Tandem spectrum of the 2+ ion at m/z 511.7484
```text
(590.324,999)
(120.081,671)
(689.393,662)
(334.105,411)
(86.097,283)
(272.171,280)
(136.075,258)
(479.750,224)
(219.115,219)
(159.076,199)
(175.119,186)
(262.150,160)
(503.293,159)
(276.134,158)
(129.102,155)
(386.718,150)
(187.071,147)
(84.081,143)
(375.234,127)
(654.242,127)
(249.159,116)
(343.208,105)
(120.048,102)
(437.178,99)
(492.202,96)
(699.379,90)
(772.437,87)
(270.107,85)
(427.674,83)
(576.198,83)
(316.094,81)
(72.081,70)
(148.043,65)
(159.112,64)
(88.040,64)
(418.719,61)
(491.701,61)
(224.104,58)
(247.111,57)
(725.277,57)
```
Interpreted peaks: 175.119 [y1 +R]; 262.150 [y2 +S]; 375.234 [y3 +L]; 503.293 [y4 +Q]; 590.324 [y5 +S]; 689.393 [y6 +V]; 418.719 [y7^2+ +M[Oxidation]]; 187.071 [b2 +DA]; 334.105 [b3 +M[Oxidation]]; 386.718 [y7-64^2+]; 270.107 [b3-64]; 316.094 [b3-18]; 88.040 [a1]; 159.076 [a2]; 479.750 [p-64^2+]; 219.115 [internal M[Oxidation]V-28]; 247.111 [internal M[Oxidation]V]; 72.081 [imm. V]; 86.097 [imm. L/I]
Proposed sequence: DAM[Oxidation]VSQLSR
Est. probability: 99%
Runners-up: none found
PTMs: oxidation on M3 | Molecular formula: C40H71N13O16S | Share of listed intensity explained: 60% | Cleavages seen: 7 of 8 | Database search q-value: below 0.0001 | Protein match: Myosin-4 (Myh4, Q5SX39) | Location: 1299-1307 | Taxon: Mus musculus | Neutral mass: 1021.482 Da | Order not fixed by the main ion series: D1-A2

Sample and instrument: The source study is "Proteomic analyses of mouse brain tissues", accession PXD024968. Organism of origin: Mus musculus. Digestion was done with trypsin. Instrument = Q Exactive HF; fragmentation = HCD.